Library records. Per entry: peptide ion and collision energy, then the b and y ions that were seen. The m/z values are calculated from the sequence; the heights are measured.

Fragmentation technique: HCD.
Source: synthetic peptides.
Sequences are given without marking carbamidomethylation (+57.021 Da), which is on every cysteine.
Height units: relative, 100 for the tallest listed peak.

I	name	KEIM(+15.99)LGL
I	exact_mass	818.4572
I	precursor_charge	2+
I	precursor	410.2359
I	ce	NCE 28
No. peak_mz int Ion
1 132.102 55 y_1
2 189.123 59 y_2
3 258.145 5 b_2
4 259.636 48 b_4^2+
5 302.207 7 y_3
6 316.178 7 b_5^2+
7 344.689 9 b_6^2+
8 371.229 27 b_3
9 449.243 4 y_4
10 518.264 100 b_4
11 631.348 27 b_5
12 688.370 43 b_6
//

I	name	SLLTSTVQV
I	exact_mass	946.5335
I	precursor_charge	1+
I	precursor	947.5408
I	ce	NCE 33
No. peak_mz int Ion
1 201.123 100 b_2
2 246.145 43 y_2
3 314.207 81 b_3
4 345.213 7 y_3
5 415.255 97 b_4
6 502.287 9 b_5
7 603.335 8 b_6
8 702.403 6 b_7
//

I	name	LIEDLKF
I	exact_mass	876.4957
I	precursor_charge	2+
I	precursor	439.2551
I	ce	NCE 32
No. peak_mz int Ion
1 166.086 35 y_1
2 227.175 32 b_2
3 294.181 100 y_2
4 356.218 3 b_3
5 407.265 49 y_3
6 471.245 14 b_4
7 522.292 22 y_4
8 651.335 77 y_5
9 764.419 31 y_6
//

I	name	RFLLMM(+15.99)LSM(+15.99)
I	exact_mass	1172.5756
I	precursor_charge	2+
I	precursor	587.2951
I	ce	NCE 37
No. peak_mz int Ion
1 166.053 100 y_1
2 253.085 86 y_2
3 304.177 5 b_2
4 331.196 3 b_5^2+
5 366.169 8 y_3
6 404.714 6 b_6^2+
7 417.261 15 b_3
8 530.345 48 b_4
9 661.385 92 b_5
10 808.421 58 b_6
11 921.505 14 b_7
12 1008.537 12 b_8
//

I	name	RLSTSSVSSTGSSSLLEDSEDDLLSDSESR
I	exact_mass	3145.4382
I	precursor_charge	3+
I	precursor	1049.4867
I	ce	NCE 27
No. peak_mz int Ion
1 175.119 5 y_1
2 262.151 13 y_2
3 270.192 4 b_2
4 357.224 2 b_3
5 391.194 6 y_3
6 458.272 3 b_4
7 478.226 21 y_4
8 503.762 1 b_10^2+
9 532.273 3 b_11^2+
10 545.304 7 b_5
11 575.789 11 b_12^2+
12 593.253 25 y_5
13 619.305 2 b_13^2+
14 632.336 6 b_6
15 662.821 4 b_14^2+
16 676.794 1 y_12^2+
17 680.285 100 y_6
18 719.363 5 b_15^2+
19 731.405 37 b_7
20 775.905 6 b_16^2+
21 793.369 53 y_7
22 798.829 2 y_14^2+
23 818.437 19 b_8
24 840.426 6 b_17^2+
25 855.371 4 y_15^2+
26 897.939 3 b_18^2+
27 905.469 13 b_9
28 906.453 21 y_8
29 911.913 1 y_16^2+
30 941.455 6 b_19^2+
31 1006.516 18 b_10
32 1021.480 15 y_9
33 1063.538 10 b_11
34 1070.972 2 y_20^2+
35 1121.004 10 b_22^2+
36 1121.496 11 y_21^2+
37 1136.507 25 y_10
38 1150.570 11 b_12
39 1177.546 6 b_23^2+
40 1234.088 3 b_24^2+
41 1237.602 11 b_13
42 1265.549 13 y_11
43 1277.604 2 b_25^2+
44 1324.634 10 b_14
45 1352.581 18 y_12
46 1437.718 21 b_15
47 1467.608 30 y_13
48 1550.802 12 b_16
49 1596.651 24 y_14
50 1679.845 6 b_17
51 1709.735 14 y_15
52 1794.872 2 b_18
53 1822.819 2 y_16
54 1909.851 2 y_17
//